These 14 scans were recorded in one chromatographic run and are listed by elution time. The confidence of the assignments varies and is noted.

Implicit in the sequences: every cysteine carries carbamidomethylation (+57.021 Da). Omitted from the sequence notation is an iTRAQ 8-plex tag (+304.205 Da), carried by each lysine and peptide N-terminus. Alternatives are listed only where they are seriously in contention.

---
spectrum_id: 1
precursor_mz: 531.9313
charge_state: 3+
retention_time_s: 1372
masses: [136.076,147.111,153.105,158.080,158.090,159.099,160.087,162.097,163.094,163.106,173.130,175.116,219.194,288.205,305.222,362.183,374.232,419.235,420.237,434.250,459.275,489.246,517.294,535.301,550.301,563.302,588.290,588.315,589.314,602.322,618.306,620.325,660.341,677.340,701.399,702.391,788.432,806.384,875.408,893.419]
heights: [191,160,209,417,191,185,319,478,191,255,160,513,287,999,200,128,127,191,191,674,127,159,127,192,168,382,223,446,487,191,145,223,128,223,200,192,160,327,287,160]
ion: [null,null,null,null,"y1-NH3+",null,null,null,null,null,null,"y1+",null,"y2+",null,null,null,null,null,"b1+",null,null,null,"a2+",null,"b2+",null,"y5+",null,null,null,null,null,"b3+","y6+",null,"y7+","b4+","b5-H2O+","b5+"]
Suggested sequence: EENESIGQDLR (high)
Mass error: -14.3 ppm
Explained intensity: 45%
Cleavages seen: 8 of 10
Species: Felis catus

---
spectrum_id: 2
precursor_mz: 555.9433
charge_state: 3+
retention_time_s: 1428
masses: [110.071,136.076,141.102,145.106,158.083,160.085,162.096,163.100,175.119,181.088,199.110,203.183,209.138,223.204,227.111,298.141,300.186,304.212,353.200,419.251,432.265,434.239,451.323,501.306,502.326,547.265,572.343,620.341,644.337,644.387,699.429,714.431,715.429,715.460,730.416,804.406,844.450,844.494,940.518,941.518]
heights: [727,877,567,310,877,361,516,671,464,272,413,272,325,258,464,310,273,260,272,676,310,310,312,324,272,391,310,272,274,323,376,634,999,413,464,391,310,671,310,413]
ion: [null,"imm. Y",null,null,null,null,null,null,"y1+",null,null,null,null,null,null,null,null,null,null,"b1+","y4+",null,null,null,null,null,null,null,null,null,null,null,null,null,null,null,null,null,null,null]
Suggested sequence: NAYTDYSDSVAR (low); ESVDSRDSSHSR (very low)

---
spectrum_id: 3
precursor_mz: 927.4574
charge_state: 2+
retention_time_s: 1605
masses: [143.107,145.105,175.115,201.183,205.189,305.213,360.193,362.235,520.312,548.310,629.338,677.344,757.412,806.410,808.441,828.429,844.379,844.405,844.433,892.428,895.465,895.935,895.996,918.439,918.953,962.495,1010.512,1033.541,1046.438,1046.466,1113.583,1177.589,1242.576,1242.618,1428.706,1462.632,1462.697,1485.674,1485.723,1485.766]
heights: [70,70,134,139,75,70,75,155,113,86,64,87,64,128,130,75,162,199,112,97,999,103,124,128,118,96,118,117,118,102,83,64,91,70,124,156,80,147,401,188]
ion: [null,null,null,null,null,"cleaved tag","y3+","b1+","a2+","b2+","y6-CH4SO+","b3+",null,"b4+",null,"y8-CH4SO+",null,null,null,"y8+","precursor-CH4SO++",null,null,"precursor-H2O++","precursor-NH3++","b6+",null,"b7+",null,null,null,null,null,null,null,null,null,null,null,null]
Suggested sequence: GWEEGVAQM(+15.99)SVGQR (medium)

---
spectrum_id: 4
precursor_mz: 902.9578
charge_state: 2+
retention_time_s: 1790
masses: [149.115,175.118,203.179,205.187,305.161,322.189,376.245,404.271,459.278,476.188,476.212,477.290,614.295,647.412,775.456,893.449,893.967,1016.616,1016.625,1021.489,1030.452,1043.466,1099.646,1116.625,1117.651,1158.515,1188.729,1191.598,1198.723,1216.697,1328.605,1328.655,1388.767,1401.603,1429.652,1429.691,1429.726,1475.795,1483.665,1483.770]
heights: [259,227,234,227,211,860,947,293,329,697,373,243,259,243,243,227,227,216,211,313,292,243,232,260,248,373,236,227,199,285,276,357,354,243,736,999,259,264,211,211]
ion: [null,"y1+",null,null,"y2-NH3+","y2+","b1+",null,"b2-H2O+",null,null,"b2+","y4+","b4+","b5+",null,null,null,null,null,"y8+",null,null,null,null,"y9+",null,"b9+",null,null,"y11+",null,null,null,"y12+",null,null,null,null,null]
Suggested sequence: ATGLQEGTEYEFR (high)
Mass error: +3.6 ppm
Explained intensity: 41%
Cleavages seen: 7 of 12
Species: Felis catus

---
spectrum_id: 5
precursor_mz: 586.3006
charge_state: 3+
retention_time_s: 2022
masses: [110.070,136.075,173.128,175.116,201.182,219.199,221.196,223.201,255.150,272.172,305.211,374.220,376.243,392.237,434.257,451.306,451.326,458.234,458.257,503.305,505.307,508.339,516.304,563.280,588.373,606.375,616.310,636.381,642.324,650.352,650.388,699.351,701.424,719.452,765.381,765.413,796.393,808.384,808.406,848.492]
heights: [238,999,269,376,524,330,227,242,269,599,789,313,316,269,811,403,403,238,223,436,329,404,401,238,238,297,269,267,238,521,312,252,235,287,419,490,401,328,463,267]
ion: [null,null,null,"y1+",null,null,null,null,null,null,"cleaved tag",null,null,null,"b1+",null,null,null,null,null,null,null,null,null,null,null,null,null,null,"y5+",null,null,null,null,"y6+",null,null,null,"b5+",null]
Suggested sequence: EETSGALDFTLNR (fairly high)
Mass error: -8.3 ppm
Explained intensity: 23%
Cleavages seen: 5 of 12
Species: Felis catus

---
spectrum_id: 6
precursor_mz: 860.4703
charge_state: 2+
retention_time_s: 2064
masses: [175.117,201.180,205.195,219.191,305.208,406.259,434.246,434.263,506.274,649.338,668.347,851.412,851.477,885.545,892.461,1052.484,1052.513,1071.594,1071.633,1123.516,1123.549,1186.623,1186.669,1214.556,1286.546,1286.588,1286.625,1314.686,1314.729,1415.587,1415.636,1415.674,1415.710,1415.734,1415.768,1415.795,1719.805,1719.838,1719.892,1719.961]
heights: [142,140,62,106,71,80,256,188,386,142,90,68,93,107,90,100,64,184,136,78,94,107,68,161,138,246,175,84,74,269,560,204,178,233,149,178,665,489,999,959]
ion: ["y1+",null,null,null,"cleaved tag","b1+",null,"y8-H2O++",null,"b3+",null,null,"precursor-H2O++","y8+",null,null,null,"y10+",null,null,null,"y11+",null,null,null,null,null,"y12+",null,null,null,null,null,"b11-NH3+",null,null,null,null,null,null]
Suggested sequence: TQDGETALQLAIR (fairly high)
Mass error: -12.2 ppm
Explained intensity: 17%
Cleavages seen: 5 of 12
Species: Felis catus

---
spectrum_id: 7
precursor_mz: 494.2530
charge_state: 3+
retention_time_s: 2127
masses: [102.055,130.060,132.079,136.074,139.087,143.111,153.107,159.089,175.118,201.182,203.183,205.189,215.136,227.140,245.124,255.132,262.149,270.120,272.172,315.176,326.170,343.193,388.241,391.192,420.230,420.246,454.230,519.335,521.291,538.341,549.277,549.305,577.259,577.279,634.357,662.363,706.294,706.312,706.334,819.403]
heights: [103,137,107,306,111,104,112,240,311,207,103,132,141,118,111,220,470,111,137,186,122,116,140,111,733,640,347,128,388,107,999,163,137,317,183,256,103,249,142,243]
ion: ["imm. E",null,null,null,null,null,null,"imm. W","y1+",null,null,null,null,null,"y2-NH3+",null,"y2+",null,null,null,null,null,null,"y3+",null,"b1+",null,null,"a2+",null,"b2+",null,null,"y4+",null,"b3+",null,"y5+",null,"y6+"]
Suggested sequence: DEILEWESR (high)
Mass error: -9.5 ppm
Explained intensity: 49%
Cleavages seen: 8 of 8
Species: Felis catus

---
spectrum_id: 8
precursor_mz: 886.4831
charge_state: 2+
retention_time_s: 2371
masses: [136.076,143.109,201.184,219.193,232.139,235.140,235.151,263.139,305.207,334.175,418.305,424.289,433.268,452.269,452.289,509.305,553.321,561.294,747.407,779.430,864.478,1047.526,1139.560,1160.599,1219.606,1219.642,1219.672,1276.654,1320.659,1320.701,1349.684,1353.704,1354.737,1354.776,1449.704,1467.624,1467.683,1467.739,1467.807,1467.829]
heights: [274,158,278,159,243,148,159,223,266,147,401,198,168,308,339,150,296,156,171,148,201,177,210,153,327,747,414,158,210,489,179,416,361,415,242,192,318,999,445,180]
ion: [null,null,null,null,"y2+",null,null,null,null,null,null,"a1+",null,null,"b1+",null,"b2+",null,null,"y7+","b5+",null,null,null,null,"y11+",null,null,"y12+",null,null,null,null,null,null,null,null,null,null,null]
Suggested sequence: FTPVDESVTFIGR (fairly high)
Mass error: +3.2 ppm
Explained intensity: 21%
Cleavages seen: 5 of 12
Species: Felis catus

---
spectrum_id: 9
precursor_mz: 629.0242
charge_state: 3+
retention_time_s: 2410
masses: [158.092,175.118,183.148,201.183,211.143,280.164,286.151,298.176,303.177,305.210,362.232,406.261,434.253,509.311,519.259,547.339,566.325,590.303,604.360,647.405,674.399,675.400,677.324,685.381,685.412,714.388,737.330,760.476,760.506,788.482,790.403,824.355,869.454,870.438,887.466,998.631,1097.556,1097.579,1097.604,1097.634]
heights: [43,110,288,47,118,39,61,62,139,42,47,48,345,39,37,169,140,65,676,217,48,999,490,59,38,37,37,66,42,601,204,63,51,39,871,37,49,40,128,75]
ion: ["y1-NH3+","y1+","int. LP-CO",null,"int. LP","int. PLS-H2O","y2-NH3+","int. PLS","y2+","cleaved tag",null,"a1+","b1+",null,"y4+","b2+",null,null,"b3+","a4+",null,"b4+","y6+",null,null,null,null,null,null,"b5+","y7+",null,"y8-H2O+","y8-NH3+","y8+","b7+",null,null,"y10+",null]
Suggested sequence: ELGALPLPLSASEQR (high)
Mass error: -6.1 ppm
Explained intensity: 87%
Cleavages seen: 11 of 14
Species: Felis catus

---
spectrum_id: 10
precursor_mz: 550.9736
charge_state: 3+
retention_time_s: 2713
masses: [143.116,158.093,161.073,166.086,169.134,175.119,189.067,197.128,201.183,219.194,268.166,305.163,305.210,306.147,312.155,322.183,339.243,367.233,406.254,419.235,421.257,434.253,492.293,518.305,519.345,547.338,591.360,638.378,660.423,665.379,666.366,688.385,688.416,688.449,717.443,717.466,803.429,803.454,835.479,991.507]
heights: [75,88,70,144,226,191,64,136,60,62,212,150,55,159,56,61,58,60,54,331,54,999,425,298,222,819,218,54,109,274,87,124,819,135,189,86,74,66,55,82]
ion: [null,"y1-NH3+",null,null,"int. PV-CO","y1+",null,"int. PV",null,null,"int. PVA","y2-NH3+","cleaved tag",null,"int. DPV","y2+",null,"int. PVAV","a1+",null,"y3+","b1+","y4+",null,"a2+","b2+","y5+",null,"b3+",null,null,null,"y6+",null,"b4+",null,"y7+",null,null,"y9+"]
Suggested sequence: ELIGMDPVAVFR (high)
Mass error: -7.7 ppm
Explained intensity: 71%
Cleavages seen: 11 of 11
Species: Felis catus

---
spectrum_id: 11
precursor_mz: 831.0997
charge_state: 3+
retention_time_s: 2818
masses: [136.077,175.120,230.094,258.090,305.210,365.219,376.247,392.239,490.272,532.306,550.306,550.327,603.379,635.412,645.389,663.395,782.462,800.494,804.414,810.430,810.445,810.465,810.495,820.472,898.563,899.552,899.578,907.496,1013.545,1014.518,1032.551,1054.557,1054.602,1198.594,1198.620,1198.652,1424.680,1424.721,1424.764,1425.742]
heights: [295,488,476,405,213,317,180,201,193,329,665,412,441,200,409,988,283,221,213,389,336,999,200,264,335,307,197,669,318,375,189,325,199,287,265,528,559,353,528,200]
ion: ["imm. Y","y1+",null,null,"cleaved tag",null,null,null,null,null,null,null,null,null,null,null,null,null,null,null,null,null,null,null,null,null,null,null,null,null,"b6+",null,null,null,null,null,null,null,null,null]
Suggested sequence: LQQTQEYFIIQYQESLR (low); SSQGSGRGSGSRPGVEGDTPRR (very low)

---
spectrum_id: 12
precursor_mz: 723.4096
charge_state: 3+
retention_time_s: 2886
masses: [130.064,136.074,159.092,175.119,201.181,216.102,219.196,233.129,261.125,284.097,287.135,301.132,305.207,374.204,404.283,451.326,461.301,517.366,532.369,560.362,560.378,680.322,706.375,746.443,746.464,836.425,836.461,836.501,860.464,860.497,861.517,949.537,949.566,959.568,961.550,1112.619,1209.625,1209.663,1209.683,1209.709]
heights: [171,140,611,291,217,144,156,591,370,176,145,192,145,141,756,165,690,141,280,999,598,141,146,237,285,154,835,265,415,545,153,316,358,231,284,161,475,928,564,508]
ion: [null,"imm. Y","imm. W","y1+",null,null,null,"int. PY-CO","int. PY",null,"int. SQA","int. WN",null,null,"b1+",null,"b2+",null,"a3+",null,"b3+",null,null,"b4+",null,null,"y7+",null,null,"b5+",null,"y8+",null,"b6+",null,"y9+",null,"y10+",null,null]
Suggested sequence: VGVWNVPYISQAYVIR (high)
Mass error: -1.2 ppm
Explained intensity: 56%
Cleavages seen: 10 of 15
Species: Felis catus

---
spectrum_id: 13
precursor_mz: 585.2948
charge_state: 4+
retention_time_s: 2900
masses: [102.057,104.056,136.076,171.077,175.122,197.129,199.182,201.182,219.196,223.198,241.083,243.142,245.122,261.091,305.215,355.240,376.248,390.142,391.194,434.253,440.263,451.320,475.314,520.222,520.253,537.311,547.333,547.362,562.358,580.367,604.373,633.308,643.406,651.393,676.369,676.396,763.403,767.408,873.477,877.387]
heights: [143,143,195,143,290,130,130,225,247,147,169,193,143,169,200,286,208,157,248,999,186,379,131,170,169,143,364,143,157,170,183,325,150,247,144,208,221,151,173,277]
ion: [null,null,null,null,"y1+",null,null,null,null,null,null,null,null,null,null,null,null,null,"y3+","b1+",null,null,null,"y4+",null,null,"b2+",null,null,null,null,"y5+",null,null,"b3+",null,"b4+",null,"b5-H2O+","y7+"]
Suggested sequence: ELESQISELQEDLESER (high)
Mass error: +0.5 ppm
Explained intensity: 37%
Cleavages seen: 9 of 16
Species: Felis catus

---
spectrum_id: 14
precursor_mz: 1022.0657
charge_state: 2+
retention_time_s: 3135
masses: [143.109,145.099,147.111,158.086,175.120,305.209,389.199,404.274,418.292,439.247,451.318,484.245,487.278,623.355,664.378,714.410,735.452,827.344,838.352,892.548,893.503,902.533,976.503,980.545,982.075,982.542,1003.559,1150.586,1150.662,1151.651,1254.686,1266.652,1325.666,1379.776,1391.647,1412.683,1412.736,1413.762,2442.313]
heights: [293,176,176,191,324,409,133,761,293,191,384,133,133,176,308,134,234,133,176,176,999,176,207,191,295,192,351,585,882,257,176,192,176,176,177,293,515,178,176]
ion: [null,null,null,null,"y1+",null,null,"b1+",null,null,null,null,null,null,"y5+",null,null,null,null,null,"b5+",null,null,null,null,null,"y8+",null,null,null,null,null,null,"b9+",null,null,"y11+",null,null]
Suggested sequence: VNLFDFPLEVQYVR (fairly high)
Mass error: +1.2 ppm
Explained intensity: 31%
Cleavages seen: 6 of 13
Species: Felis catus

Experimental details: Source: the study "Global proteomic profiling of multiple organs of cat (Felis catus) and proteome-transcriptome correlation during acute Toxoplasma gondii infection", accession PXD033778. This one is from Felis catus. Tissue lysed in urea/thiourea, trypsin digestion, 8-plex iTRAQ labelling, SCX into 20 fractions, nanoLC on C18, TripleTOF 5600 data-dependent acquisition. Recorded for this sample: time: 7 days post-infection. Digestion enzyme: trypsin. Data acquired on TripleTOF 5600.